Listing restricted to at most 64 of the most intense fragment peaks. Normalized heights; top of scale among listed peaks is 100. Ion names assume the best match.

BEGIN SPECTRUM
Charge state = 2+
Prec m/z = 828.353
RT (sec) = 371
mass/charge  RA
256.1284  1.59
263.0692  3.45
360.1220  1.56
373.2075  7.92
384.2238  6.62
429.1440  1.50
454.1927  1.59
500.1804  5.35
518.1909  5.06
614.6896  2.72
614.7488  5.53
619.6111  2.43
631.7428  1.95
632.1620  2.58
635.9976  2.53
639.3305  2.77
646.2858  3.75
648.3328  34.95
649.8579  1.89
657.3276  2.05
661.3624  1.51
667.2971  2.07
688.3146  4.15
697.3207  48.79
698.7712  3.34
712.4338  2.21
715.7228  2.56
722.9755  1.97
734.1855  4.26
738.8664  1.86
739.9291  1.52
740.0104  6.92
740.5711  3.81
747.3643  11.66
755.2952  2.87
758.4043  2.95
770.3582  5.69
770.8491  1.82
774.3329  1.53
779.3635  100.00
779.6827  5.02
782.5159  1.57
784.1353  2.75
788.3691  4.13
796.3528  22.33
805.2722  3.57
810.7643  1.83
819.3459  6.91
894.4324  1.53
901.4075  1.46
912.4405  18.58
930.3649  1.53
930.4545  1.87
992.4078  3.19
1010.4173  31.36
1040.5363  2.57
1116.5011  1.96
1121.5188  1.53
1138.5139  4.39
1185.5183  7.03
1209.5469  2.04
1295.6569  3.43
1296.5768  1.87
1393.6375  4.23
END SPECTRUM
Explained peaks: int(PSA) (256.13), b2 (263.07), b3 (360.12), y3 (373.21), int(PSAK) (384.22), b4-H2O (429.14), b5-CH4SO (454.19), b5-H2O (500.18), b5 (518.19), b6 (646.29), y13-H3PO4++ (648.33), y13-H2O++ (688.31), y13++ (697.32), y6 (755.30), p-H3PO4++ (779.36), p-CH4SO++ (796.35), p-H2O++ (819.35), b9 (901.41), y9-H3PO4 (912.44), y9-H2O (992.41), y9 (1010.42), y10-H3PO4 (1040.54), b11 (1116.50), y10 (1138.51), b12-H3PO4 (1185.52), y11 (1209.55), y13-H3PO4 (1295.66), y12 (1296.58), y13 (1393.64)
What it could be:
1. M(ox)DPSAKPSASQS(ph)PEK - probable
Monoisotopic mass: 1654.6910 Da
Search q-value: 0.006
From protein: Transcription factor SOX-11 (SOX11, P35716)
Taxon: Homo sapiens

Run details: The sample was prepared from Homo sapiens. Sample conditions: strain: JVM2; material: nuclear protein extract; genotype: BioID2-SOX11 fusion; treatment: doxycycline 0.1 ug/mL and biotin 50 uM; time: 24 h; extract: streptavidin pull-down of biotinylated proteins. The protease used was trypsin. How were the spectra acquired? On Orbitrap Fusion Lumos, using HCD.